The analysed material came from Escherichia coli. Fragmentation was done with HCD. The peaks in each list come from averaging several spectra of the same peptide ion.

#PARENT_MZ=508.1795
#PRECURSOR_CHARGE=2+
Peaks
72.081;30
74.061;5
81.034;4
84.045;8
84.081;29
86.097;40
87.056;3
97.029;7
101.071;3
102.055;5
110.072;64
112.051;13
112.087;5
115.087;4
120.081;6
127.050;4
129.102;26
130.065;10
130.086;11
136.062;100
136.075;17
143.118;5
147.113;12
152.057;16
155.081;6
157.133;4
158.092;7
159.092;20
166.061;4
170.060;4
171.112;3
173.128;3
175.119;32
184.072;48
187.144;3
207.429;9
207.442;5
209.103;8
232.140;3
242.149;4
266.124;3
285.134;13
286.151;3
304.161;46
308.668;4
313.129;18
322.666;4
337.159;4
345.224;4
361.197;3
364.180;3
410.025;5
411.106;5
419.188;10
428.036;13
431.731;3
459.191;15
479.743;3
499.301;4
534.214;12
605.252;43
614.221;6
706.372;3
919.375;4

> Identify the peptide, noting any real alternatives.
- S(+79.97)GWADDER	very strong

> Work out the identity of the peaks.
y1 175.119, y2 304.161, y3 419.188, y4 534.214, y5 605.252, b3 411.106, y1-NH3 158.092, y2-H2O 286.151, b2-H3PO4 127.050, b3-H3PO4 313.129, b6-H3PO4 614.221, parent-H3PO4++ 459.191, Imm-E-H2O 84.045, Imm-E 102.055, Imm-R-NH3 112.087, Imm-W 159.092

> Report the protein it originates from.
GTPase Era (era, P06616), residues 283 to 290.